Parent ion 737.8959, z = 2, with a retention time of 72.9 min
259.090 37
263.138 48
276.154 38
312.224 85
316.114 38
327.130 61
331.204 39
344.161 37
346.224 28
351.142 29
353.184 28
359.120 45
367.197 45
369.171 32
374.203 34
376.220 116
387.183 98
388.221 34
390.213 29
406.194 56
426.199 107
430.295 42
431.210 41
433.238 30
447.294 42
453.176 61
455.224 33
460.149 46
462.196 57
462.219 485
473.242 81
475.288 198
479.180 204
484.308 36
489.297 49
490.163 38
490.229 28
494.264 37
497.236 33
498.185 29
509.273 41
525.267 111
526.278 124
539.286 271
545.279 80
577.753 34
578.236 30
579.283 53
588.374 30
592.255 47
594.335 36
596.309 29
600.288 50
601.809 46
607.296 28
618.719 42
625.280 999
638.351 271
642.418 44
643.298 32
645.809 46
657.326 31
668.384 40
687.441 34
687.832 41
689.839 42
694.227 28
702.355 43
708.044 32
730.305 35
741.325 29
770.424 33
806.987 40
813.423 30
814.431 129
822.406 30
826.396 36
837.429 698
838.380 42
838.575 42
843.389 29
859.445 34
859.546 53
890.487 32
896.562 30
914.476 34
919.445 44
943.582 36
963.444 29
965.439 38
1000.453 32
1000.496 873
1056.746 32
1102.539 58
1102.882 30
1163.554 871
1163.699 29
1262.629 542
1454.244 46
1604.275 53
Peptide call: LVVYYVLYGEEK - high
Modified residues: none | Formula: C72H107N13O20 | Theoretical neutral mass: 1473.7755 Da | Mass error: +1.2 ppm | Share of listed intensity explained: 63% | Bonds covered: 7 of 11 | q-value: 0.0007 | Measured neutral mass: 1473.777 Da | Residues the ladder does not order: L1-V2, V6-L7, G9-E10, E11-K12
Matched peaks: 259.090 (internal EE) | 263.138 (internal VY) | 276.154 (y2) | 312.224 (b3) | 316.114 (internal GEE) | 327.130 (internal YY) | 376.220 (internal YVL) | 387.183 (y3-H2O) | 426.199 (internal VYY) | 447.294 (a4) | 462.219 (y4) | 475.288 (b4) | 525.267 (internal VVYY) | 539.286 (internal YYVL) | 625.280 (y5) | 638.351 (b5) | 837.429 (y7) | 1000.496 (y8) | 1163.554 (y9) | 1262.629 (y10)

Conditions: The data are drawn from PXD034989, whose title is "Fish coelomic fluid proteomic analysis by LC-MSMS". Enzyme: trypsin. Instrument used: timsTOF Pro.